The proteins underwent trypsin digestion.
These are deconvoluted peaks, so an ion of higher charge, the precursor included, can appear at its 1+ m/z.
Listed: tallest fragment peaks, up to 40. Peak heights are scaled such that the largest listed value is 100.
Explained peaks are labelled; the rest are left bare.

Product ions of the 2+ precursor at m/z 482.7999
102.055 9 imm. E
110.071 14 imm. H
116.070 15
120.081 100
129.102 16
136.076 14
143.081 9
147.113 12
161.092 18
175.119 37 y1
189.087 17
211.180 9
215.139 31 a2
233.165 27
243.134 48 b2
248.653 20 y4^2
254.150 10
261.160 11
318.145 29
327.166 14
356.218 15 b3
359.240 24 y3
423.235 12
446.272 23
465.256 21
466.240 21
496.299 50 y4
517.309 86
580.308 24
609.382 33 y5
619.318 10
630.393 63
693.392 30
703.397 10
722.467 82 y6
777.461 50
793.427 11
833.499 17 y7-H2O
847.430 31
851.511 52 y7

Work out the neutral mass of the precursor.
In daltons, 963.585, from (m/z − 1.00728) × 2.

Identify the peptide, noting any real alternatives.
IELLHAIR
Chance of being right: 0.99